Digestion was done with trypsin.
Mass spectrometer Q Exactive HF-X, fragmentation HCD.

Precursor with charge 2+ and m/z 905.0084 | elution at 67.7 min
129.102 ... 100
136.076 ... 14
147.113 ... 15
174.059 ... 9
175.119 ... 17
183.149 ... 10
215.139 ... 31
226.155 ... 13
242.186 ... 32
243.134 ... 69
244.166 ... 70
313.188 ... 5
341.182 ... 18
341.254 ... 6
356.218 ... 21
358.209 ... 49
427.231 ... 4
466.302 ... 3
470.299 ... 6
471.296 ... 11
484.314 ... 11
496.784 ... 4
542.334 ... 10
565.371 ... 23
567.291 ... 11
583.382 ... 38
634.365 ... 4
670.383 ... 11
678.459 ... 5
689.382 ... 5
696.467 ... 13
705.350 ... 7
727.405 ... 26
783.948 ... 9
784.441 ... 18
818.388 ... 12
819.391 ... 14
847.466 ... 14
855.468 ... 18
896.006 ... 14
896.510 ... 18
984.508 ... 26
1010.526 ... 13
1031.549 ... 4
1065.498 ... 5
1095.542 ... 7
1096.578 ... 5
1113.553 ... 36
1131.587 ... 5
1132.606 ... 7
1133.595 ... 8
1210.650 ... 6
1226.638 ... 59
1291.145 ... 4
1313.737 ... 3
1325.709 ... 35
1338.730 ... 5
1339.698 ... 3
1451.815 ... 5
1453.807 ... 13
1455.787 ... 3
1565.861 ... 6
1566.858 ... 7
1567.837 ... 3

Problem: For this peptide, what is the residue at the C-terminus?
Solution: K (lysine).

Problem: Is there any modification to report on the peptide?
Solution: No, nothing to report.

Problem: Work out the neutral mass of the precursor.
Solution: It is 1808.002 Da, since (m/z − 1.00728) × 2 gives that value.

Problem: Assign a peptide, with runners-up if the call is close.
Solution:
1. ELIKVLEEANQAINPK, 99%

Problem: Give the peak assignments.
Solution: 129.102 y1-H2O, 147.113 y1, 215.139 a2, 226.155 y2-H2O, 242.186 int IK, 243.134 b2, 244.166 y2, 313.188 int QAI, 341.182 y3-NH3, 341.254 int IKV, 356.218 b3, 358.209 y3, 427.231 int NQAI, 466.302 b4-H2O, 470.299 int KVLE, 471.296 y4, 484.314 b4, 542.334 y5, 565.371 b5-H2O, 583.382 b5, 670.383 y6, 678.459 b6-H2O, 696.467 b6, 727.405 y13²⁺, 783.948 y14²⁺, 855.468 y8, 896.006 precursor-H2O²⁺, 896.510 precursor-H2O²⁺ 13C, 984.508 y9, 1095.542 y10-H2O, 1113.553 y10, 1226.638 y11, 1325.709 y12, 1338.730 b12, 1451.815 b13, 1453.807 y13, 1565.861 b14, 1566.858 b14 13C

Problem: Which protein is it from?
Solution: Probable ATP-dependent RNA helicase DDX17 (Ddx17, Q501J6), residues 453 to 468.

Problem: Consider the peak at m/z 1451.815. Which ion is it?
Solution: The signal at m/z 1451.815 corresponds to b13, namely the first 13 residues (ELIKVLEEANQAI), charge 1+.

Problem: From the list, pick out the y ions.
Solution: y1, y2, y3, y4, y5, y6, y8, y9, y10, y11, y12, y13 and y14.

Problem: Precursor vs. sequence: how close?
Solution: The m/z should be 905.0095 in theory, so the error is -1.2 ppm.